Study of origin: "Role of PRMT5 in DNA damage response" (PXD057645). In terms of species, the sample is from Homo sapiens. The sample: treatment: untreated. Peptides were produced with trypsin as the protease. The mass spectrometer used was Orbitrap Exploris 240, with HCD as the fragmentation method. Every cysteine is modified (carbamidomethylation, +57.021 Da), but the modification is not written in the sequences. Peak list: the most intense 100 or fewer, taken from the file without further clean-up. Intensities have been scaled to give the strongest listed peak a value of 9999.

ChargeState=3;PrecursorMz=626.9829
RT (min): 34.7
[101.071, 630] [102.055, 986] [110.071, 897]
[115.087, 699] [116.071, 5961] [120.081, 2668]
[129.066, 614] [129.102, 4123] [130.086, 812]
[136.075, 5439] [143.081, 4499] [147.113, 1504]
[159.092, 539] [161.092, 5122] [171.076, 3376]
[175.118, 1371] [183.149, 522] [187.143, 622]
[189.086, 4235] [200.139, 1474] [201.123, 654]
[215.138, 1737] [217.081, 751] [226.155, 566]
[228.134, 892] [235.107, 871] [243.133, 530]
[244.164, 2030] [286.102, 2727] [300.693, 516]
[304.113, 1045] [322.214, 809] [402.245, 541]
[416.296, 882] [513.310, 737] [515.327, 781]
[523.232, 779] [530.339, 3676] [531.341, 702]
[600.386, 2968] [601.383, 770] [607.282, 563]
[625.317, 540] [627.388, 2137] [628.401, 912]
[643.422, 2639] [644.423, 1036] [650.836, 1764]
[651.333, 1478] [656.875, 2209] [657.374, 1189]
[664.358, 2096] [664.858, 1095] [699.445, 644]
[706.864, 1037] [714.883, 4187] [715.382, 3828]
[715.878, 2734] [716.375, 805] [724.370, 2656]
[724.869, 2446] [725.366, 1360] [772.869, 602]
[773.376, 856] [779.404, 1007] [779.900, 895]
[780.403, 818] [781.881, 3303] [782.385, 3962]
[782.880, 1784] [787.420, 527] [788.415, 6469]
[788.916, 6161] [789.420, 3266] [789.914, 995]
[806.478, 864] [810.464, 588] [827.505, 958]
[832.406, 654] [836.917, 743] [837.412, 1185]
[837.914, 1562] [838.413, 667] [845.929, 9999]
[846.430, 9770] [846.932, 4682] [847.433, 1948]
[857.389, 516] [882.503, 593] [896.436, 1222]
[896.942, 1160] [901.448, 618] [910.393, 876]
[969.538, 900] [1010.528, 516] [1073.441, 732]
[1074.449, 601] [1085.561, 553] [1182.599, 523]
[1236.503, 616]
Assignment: STDFTSRDYYINIRK (0.99)
Molecular formula: C83H127N23O27
Theoretical neutral mass: 1877.9272 Da
Error: -0.2 ppm
Explained intensity: 62%
From protein: ATP-dependent RNA helicase DHX15 (DHX15, O43143)
Location: 677-691
Protein's organism: Homo sapiens
Neutral mass: 1877.927 Da
Ion assignments: imm F = 120.081 | y1-H2O = 129.102 | y1-NH3 = 130.086 | imm Y = 136.075 | y1 = 147.113 | a2 = 161.092 | b2-H2O = 171.076 | b2 = 189.086 | y3-NH3 2+ = 200.139 | int TD = 217.081 | int IN = 228.134 | b3-H2O = 286.102 | b3 = 304.113 | y5 2+ = 322.214 | y3 = 416.296 | y4-NH3 = 513.310 | y4 = 530.339 | y4 13C = 531.341 | y5 = 643.422 | y5 13C = 644.423 | y10 2+ = 664.358 | y10 2+ 13C = 664.858 | y11 2+ = 714.883 | y11 2+ 13C = 715.382 | y11 2+ 13C2 = 715.878 | y11 2+ 13C3 = 716.375 | y12-H2O 2+ = 779.404 | y12-H2O 2+ 13C = 779.900 | y12-H2O 2+ 13C2 = 780.403 | y12 2+ = 788.415 | y12 2+ 13C = 788.916 | y12 2+ 13C2 = 789.420 | y6 = 806.478 | y13-H2O 2+ = 836.917 | y13-NH3 2+ = 837.412 | y13-NH3 2+ 13C = 837.914 | y13-NH3 2+ 13C2 = 838.413 | y13 2+ = 845.929 | y13 2+ 13C = 846.430 | y13 2+ 13C2 = 846.932 | y13 2+ 13C3 = 847.433 | b8 = 910.393 | y7 = 969.538 | b9 = 1073.441 | b9 13C = 1074.449 | b10 = 1236.503